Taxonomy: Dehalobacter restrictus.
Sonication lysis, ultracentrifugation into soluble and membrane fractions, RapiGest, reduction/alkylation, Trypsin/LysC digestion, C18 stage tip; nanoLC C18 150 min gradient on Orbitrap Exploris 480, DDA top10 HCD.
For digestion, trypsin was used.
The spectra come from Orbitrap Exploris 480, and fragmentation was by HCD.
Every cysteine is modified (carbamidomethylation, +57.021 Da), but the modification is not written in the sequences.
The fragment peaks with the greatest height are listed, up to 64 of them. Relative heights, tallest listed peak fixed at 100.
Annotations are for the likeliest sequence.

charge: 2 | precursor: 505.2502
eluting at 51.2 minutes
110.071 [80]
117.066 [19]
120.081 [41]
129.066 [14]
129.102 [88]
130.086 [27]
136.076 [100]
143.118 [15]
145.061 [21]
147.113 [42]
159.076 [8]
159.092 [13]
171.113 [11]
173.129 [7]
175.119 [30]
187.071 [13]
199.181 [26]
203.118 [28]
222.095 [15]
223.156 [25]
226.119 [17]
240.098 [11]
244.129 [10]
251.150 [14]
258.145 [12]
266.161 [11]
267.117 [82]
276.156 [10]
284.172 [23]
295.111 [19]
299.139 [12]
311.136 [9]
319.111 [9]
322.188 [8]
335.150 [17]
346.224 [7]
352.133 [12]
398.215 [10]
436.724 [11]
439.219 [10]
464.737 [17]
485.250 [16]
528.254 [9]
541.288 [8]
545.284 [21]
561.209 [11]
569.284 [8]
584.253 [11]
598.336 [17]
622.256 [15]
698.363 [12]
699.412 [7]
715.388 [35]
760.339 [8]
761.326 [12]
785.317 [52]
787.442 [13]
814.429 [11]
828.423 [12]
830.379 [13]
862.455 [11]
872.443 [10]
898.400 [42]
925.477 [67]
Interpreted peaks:
147.113	y1 +K
284.172	y2 +H
398.215	y3 +N
545.284	y4 +F
715.388	y6 +GI
862.455	y7 +F
295.111	b2 +M[Oxidation]F
352.133	b3 +G
129.102	y1-H2O
130.086	y1-NH3
266.161	y2-H2O
528.254	y4-NH3
698.363	y6-NH3
267.117	a2
110.071	imm H
120.081	imm F
Best match: M[Oxidation]FGIFNHK
Estimated probability: 0.99
Precursor error: +0.7 ppm
Explained intensity: 38%
Bond coverage: 7 of 7
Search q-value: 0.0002
Source protein: Homoserine O-acetyltransferase (metA, A0A857DKD8)
Residues: 164-171
Organism: Dehalobacter restrictus
Observed mass: 1008.486 Da
Residues whose order the peaks leave open: none